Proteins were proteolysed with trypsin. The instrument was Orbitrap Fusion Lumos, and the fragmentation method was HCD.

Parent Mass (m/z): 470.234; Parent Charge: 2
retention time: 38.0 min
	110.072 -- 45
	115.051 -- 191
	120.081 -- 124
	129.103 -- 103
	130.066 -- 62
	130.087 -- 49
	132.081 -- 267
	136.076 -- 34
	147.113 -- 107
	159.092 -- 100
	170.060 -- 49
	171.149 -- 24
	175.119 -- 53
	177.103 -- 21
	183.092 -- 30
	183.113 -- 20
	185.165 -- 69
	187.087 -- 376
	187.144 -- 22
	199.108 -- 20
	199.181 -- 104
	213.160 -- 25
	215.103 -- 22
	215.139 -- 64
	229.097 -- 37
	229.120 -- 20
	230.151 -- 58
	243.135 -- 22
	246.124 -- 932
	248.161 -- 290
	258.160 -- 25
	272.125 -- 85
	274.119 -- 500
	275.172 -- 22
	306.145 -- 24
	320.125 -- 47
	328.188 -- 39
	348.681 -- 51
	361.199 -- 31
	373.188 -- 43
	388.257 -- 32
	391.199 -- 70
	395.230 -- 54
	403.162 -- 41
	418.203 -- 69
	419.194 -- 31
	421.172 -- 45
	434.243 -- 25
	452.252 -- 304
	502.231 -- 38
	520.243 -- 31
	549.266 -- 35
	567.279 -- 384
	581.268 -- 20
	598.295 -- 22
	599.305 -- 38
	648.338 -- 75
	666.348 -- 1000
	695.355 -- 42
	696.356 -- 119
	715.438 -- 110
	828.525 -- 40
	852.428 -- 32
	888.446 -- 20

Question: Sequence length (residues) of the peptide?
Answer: It has 8 residues.

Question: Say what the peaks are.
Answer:
- 147.113: y1
- 248.161: y2
- 395.230: y3
- 452.252: y4
- 567.279: y5
- 666.348: y6
- 852.428: y7
- 274.119: b2
- 373.188: b3
- 129.103: y1-H2O
- 130.087: y1-NH3
- 230.151: y2-H2O
- 434.243: y4-H2O
- 549.266: y5-H2O
- 648.338: y6-H2O
- 418.203: y7-NH3^2
- 246.124: a2
- 215.103: internal-VD
- 272.125: internal-VDG
- 306.145: internal-GFT
- 320.125: internal-DGF
- 419.194: internal-VDGF
- 421.172: internal-DGFT
- 120.081: imm F
- 159.092: imm W

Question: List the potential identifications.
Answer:
1) SWVDGFTK (confidence 99%)

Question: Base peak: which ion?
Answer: The signal at m/z 666.348 is annotated y6: the last 6 residues (VDGFTK), charge 1+.